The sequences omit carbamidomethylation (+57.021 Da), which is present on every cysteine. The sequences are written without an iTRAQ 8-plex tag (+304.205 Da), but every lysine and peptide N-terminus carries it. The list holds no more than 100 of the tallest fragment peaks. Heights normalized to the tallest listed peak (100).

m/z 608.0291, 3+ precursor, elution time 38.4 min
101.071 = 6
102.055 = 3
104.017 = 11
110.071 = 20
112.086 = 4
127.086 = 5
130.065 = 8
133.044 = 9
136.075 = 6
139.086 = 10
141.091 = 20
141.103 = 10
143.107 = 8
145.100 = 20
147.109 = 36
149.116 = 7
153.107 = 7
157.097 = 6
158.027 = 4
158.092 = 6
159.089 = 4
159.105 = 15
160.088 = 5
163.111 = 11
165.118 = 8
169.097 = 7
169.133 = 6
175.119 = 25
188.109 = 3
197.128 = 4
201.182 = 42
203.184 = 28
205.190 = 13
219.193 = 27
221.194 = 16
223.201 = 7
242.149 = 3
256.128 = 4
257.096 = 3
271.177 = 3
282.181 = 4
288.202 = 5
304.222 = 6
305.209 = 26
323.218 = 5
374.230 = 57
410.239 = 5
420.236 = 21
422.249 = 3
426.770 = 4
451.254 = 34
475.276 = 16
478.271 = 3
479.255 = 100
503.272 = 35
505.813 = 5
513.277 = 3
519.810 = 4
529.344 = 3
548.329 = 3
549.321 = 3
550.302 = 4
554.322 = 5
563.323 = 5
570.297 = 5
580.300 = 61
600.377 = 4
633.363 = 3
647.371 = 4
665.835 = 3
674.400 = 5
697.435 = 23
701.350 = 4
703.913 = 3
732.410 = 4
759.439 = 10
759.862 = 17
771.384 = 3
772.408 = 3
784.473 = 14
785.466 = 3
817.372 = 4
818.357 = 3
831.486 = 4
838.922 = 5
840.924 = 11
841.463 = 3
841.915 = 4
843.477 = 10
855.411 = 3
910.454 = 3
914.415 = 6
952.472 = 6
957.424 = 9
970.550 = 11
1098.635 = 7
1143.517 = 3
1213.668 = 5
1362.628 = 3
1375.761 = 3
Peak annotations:
305.209 cleaved tag
175.119 y1
697.435 y6
420.236 b1
784.473 y7
970.550 y8
759.439 b8-NH3 2+
158.092 y1-NH3
101.071 Q immonium
563.323 b4 2+
288.202 y2
554.322 b4-H2O 2+
647.371 b6 2+
600.377 y5
112.086 R-NH3 immonium
159.089 W immonium
426.770 b2 2+
519.810 b3 2+
271.177 y2-NH3
529.344 y4
703.913 b7 2+
Likeliest peptide: DKWSPALQIR - high
Theoretical neutral mass: 1821.0722 Da; Error: -3.7 ppm; Bonds covered: 9 of 9; Order taken from the database: none

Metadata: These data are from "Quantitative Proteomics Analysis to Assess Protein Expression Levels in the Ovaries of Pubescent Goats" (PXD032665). Sample: Capra hircus. The sample: strain: Anhui white goat; material: ovary; itraq mix: prepubertal and pubertal ovaries. Protease used: trypsin. MS/MS acquired on Q Exactive HF.